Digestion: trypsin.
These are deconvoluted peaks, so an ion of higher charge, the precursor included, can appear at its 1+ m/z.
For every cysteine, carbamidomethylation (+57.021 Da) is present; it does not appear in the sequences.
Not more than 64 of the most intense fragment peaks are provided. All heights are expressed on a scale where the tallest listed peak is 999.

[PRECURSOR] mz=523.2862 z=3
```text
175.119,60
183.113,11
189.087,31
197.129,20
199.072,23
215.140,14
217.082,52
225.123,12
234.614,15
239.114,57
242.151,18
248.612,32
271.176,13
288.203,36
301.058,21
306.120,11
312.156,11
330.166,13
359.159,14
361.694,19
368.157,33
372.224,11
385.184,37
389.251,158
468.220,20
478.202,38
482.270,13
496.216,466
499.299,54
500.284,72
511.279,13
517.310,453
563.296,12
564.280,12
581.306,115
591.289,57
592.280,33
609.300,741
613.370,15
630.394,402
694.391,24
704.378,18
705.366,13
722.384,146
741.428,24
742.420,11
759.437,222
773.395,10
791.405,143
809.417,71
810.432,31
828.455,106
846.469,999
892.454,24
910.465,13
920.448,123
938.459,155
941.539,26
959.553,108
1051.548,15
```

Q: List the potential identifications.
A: HTEQLLSEIQTLR, near certain

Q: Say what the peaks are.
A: 175.119 (y1), 288.203 (y2), 389.251 (y3), 517.310 (y4), 630.394 (y5), 759.437 (y6), 846.469 (y7), 959.553 (y8), 239.114 (b2), 368.157 (b3), 496.216 (b4), 248.612 (b4++), 609.300 (b5), 722.384 (b6), 361.694 (b6++), 809.417 (b7), 938.459 (b8), 1051.548 (b9), 271.176 (y2-NH3), 372.224 (y3-NH3), 499.299 (y4-H2O), 500.284 (y4-NH3), 613.370 (y5-NH3), 741.428 (y6-H2O), 828.455 (y7-H2O), 941.539 (y8-H2O), 478.202 (b4-H2O), 591.289 (b5-H2O), 704.378 (b6-H2O), 791.405 (b7-H2O), 920.448 (b8-H2O), 468.220 (a4), 581.306 (a5), 694.391 (a6), 910.465 (a8), 189.087 (SE-CO internal), 197.129 (TL-H2O internal), 199.072 (SE-H2O internal), 215.140 (TL internal), 217.082 (SE internal), 242.151 (QL internal), 312.156 (LSE-H2O internal), 330.166 (LSE internal), 359.159 (TEQ internal)